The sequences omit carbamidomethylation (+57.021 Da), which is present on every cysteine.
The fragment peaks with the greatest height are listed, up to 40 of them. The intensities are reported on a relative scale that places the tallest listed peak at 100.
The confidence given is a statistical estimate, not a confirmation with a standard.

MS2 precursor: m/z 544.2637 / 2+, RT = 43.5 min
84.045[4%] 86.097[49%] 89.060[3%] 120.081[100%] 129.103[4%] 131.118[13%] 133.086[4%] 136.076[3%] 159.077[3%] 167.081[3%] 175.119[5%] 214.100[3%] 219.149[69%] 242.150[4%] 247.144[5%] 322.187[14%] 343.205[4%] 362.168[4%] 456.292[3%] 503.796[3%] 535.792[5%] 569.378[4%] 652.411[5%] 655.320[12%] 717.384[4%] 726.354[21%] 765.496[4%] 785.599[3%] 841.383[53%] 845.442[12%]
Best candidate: FVDAGFEFR
Chance of being right: 0.99
Modified residues: none | Formula: C52H70N12O14 | Precursor mass error: -0.5 ppm | Cleavages seen: 5 of 8 | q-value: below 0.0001 | Source protein: Zinc metalloprotease (CCNA_03619, A0A0H3CCN8) | Residues: 353-361 | Taxon: Caulobacter vibrioides
Explained peaks:
84.045 → imm. E-H2O
120.081 → imm. F
175.119 → y1
219.149 → a2
247.144 → b2
322.187 → y2
362.168 → b3
655.320 → y5
726.354 → y6
841.383 → y7

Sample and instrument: The specimen is from Caulobacter vibrioides. Formaldehyde-crosslinked cells grown in M2G with xylose were lysed (French press, Triton X-100), anti-FLAG magnetic bead pull-down, on-bead trypsin digestion, C18 cleanup, LC-MS/MS on Q Exactive Plus. The sample: strain: NA1000 derivative; material: cells; extract: anti-FLAG co-immunoprecipitation after formaldehyde crosslinking. Enzyme used for proteolysis: trypsin. Instrument used: Q Exactive Plus. Fragmentation used: HCD.